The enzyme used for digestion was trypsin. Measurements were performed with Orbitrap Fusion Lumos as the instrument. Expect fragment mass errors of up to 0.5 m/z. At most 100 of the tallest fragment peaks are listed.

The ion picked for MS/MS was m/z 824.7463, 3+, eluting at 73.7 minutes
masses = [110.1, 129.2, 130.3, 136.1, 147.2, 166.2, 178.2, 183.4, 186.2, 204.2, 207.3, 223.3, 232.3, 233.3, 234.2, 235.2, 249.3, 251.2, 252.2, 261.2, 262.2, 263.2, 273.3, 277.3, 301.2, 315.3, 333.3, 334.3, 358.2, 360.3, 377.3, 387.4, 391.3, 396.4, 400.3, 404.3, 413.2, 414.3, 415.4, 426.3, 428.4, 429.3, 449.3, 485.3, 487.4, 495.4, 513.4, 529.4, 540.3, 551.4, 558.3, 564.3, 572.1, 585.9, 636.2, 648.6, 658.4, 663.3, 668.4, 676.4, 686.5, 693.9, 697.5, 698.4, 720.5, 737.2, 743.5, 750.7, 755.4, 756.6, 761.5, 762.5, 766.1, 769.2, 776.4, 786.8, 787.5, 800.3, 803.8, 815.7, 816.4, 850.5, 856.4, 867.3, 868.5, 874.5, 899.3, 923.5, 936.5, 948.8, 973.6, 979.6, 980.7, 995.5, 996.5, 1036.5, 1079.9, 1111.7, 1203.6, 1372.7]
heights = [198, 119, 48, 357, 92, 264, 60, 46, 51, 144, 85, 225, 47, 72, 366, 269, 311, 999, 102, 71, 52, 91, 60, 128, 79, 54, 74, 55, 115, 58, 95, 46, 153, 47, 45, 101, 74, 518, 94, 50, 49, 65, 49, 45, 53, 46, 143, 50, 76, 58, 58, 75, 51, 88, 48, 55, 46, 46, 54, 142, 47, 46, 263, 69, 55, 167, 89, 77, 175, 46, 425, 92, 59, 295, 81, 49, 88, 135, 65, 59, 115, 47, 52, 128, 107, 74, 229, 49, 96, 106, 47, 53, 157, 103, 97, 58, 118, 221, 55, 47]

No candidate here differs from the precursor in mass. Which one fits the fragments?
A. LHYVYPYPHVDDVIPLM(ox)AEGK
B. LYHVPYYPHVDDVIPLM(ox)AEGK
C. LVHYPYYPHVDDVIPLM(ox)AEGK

LHYVYPYPHVDDVIPLM(ox)AEGK, listed as A. Compare the matched b and y ions: 27 for A, 24 for B and 21 for C.

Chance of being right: 0.99
Labelled peaks: imm(H) 110.1 | y1-H2O+ 129.2 | imm(Y) 136.1 | y1+ 147.2 | y2-H2O+ 186.2 | y2+ 204.2 | a2+ 223.3 | b2+ 251.2 | y3-H2O+ 315.3 | y3+ 333.3 | b3-H2O+ 396.4 | y4+ 404.3 | b3+ 414.3 | b3+ iso1 415.4 | a4+ 485.3 | y9++ 487.4 | b4-H2O+ 495.4 | b4+ 513.4 | y5+ 551.4 | b9++ 585.9 | b5-H2O+ 658.4 | b5+ 676.4 | y13++ 720.5 | y7-H2O+ 743.5 | b6-H2O+ 755.4 | b6-H2O+ iso1 756.6 | y7+ 761.5 | y7+ iso1 762.5 | y14++ 769.2 | b20+++ 776.4 | y20+++ 787.5 | b13++ 800.3 | y15++ 850.5 | y8+ 874.5 | y16++ 899.3 | b7+ 936.5 | y9+ 973.6 | y17++ 980.7 | y19++ 1111.7